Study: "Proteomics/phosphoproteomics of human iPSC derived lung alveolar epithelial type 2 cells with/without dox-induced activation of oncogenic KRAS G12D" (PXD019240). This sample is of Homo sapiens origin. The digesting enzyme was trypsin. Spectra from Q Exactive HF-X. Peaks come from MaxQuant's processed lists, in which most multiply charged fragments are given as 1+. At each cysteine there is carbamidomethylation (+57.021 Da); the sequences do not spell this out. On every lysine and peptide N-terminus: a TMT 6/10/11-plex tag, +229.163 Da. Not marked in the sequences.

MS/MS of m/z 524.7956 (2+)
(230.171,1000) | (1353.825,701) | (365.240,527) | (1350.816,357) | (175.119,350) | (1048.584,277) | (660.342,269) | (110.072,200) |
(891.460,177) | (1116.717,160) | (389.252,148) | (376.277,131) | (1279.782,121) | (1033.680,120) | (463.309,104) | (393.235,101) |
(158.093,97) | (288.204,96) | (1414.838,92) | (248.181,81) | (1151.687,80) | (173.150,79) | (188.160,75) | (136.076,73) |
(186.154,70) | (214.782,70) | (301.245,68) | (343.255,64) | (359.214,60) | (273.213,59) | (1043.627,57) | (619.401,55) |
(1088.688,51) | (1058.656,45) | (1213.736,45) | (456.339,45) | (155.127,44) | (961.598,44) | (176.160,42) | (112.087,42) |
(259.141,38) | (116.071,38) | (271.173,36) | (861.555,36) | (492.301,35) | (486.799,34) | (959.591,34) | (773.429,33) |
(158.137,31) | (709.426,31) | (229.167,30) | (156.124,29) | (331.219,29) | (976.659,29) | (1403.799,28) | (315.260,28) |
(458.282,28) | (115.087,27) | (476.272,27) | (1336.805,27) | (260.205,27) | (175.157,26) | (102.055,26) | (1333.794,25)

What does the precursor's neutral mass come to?
Multiplying (m/z − 1.00728) by 2 gives a neutral mass of 1047.577 Da.

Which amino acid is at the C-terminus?
R, arginine.

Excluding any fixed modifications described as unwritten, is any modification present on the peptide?
No.

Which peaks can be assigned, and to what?
immonium E = 102.055, immonium R-17 = 112.087, y1-17 = 158.093, y1 = 175.119, whole tag = 230.171, y2-17 = 259.141, a1 = 331.219, b1 = 359.214, y3 = 389.252, b2 = 458.282, b4 = 660.342, b5 = 773.429, parent = 1048.584

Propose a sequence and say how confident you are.
EVSDLTR
Certainty: highly likely, 90%
Other candidates: none in contention

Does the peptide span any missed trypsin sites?
No site was missed.

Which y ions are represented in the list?
y1 and y3.

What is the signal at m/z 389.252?
You are looking at y3 at m/z 389.252, which corresponds to the last 3 residues (LTR), charge 1+.